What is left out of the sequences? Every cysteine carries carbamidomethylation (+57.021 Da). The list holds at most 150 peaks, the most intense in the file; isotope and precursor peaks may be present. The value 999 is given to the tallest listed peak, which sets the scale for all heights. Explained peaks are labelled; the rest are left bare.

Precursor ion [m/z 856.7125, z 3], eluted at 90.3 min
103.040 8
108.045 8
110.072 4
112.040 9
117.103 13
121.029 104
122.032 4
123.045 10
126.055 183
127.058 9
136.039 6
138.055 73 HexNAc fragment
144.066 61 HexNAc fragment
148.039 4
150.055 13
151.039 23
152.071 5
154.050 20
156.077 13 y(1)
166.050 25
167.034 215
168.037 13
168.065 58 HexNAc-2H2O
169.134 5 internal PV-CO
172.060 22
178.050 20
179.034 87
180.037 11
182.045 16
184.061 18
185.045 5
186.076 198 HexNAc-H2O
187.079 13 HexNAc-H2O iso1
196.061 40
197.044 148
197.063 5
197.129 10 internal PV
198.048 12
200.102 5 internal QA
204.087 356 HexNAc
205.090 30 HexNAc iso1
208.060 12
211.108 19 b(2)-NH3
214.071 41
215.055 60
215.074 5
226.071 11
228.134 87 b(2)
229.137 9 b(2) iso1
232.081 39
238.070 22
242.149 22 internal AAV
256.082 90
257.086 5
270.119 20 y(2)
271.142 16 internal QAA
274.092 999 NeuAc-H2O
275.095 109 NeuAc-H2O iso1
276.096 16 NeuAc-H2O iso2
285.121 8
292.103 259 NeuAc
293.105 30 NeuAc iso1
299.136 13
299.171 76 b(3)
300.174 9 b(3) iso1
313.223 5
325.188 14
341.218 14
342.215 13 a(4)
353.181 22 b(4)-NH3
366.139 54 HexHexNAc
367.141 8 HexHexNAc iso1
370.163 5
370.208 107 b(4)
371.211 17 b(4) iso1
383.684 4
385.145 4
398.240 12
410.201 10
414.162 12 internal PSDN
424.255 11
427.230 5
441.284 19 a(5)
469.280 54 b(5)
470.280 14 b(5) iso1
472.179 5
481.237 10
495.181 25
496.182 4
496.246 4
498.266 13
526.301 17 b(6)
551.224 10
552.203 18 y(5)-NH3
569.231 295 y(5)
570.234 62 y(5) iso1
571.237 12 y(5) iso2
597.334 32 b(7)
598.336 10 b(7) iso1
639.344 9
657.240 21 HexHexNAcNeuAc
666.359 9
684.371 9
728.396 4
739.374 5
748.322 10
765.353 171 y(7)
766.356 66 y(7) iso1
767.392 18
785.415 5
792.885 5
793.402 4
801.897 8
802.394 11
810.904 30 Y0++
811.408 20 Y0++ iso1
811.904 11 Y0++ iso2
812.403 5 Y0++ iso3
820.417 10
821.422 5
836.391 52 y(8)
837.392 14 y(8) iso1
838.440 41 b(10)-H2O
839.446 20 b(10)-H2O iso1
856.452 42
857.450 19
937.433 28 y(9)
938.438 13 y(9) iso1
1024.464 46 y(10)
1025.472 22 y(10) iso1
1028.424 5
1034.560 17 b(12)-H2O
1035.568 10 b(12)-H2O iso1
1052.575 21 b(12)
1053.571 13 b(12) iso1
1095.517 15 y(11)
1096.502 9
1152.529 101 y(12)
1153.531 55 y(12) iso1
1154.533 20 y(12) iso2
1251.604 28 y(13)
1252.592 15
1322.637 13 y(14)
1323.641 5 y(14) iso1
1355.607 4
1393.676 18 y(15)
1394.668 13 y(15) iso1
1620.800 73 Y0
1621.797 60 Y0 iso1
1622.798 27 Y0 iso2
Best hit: VQAAVGASTAPVPSDNH + O-linked sugar of composition HexNAc1Hex1NeuAc2 (+947.323 Da) (site open)
P(correct): 0.90
Precursor neutral mass: 2567.116 Da

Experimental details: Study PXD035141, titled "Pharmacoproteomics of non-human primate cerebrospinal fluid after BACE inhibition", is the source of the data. The material is from Macaca mulatta. Conditions of this sample: material: cerebrospinal fluid. Protease: trypsin. These are HCD spectra acquired on Q Exactive.